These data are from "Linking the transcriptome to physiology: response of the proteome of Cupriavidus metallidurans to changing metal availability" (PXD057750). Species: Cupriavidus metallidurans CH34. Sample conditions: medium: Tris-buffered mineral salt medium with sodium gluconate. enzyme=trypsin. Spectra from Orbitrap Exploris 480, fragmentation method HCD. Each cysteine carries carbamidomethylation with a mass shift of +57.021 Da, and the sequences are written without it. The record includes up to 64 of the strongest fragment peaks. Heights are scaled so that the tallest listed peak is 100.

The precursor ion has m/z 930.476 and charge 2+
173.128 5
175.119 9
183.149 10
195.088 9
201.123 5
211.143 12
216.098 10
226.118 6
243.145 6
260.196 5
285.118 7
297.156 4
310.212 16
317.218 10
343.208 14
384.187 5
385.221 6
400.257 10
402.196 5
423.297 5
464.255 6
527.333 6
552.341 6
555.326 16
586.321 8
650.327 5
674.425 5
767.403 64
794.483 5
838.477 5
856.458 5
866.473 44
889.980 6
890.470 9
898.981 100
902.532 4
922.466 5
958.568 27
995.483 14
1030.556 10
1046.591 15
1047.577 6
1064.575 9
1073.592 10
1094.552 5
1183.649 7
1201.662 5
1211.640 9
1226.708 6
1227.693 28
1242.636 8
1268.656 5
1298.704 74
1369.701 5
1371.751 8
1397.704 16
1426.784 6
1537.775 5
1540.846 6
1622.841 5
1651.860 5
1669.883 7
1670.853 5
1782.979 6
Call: GTNDTGSPEVQ(+0.98)VALLTTR
Estimated probability: 0.50
Also possible: something else (confidence 0.50)
Identified fragments: 175.119 (y1); 674.425 (y6); 902.532 (y8); 1227.693 (y11); 1371.751 (y13)